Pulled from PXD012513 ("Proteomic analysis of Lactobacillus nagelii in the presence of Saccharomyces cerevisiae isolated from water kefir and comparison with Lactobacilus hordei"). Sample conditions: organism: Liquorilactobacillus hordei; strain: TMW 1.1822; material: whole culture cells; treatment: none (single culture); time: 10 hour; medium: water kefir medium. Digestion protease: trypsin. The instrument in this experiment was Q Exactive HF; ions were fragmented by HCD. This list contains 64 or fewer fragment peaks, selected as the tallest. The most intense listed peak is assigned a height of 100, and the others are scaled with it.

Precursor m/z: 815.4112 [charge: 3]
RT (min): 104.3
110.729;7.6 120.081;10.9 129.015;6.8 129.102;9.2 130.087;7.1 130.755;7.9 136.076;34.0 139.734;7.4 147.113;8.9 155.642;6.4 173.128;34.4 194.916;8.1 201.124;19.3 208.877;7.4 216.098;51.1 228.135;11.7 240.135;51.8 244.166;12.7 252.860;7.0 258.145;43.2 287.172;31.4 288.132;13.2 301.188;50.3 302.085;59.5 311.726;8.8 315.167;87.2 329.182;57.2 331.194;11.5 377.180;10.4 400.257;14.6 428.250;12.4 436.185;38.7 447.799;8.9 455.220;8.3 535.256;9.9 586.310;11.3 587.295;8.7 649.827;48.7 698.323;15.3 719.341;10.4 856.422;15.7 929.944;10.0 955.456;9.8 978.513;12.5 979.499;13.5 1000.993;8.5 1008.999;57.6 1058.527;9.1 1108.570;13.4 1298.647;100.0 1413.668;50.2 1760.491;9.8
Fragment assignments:
147.113 → y1
436.185 → y3
535.256 → y4
698.323 → y5
955.456 → y7
1298.647 → y10
649.827 → y10^2+
1413.668 → y11
856.422 → y14^2+
1008.999 → y17^2+
1058.527 → y18^2+
201.124 → b2
258.145 → b3
329.182 → b4
428.250 → b5
129.102 → y1-18
130.087 → y1-17
240.135 → b3-18
173.128 → a2
301.188 → a4
400.257 → a5
216.098 → int SGA
228.135 → int NI
315.167 → int SGAV
377.180 → int GTFA
120.081 → immonium F
136.076 → immonium Y
Proposed sequence: ISGAVGTFANIDPFVEKYVC(+57.02)EK (prob. 0.99)
Mods: carbamidomethylation on C20 | Molecular formula: C111H170N26O34S | Precursor mass error: +1.0 ppm | Share of listed intensity explained: 74% | Bonds covered: 12 of 21 | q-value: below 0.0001 | Protein: Adenylosuccinate lyase (BSQ49_03460, A0A3S6QMZ9) | Protein's organism: Liquorilactobacillus hordei | Observed mass: 2443.212 Da | Residues the ladder does not order: I1-S2, G6-F8, A9-I11, P13-V15, E16-K17, C20-E21